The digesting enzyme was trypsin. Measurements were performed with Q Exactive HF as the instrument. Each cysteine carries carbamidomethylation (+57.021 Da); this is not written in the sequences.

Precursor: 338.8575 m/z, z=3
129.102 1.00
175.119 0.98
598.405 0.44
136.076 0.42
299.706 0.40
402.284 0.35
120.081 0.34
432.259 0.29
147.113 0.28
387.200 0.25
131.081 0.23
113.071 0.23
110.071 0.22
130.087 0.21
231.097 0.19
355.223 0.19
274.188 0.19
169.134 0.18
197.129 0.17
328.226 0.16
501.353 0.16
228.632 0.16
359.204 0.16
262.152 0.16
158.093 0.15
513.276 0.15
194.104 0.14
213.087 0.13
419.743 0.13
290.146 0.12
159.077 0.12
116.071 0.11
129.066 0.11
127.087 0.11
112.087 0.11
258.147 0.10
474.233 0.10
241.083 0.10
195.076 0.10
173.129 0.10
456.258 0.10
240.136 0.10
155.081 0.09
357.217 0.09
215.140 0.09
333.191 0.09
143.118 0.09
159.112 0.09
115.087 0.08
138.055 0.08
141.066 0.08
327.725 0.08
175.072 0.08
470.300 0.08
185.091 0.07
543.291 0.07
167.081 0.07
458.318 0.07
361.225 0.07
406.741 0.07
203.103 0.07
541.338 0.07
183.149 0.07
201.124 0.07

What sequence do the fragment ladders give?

The precursor's neutral mass is 1013.551 Da, given m/z 338.8575 and charge 3+.

y series read C-terminus first; origin at water plus a proton (19.018):
y1 175.119: +156.101 = R
y2 290.146: +115.027 = D
y3 387.200: +97.054 = P
y4 474.233: +87.033 = S
Subtract the last y ion from the whole peptide (MH+): 540.32 = residues left unassigned

b fragments, read from the N-terminus, starting with one proton (1.007):
b2 258.147: +257.140 = a gap, perhaps E + K, or R + T
b3 357.217: +99.070 = V
b4 470.300: +113.083 = L/I
b5 541.338: +71.038 = A

What the steps support is {257.140}VLASPDR; they leave the rest open. L = Leu or Ile.

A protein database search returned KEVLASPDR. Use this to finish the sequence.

Gap 257.140 -> KE (257.138)
Total: 1013.551 Da calculated, 1013.551 Da from the precursor.

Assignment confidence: 98%
Marked peaks: 175.12 -> y1 | 290.15 -> y2 | 387.20 -> y3 | 194.10 -> y3^2+ | 474.23 -> y4 | 258.15 -> b2 | 357.22 -> b3 | 470.30 -> b4 | 541.34 -> b5 | 158.09 -> y1-17 | 240.14 -> b2-18 | 112.09 -> R-17 immonium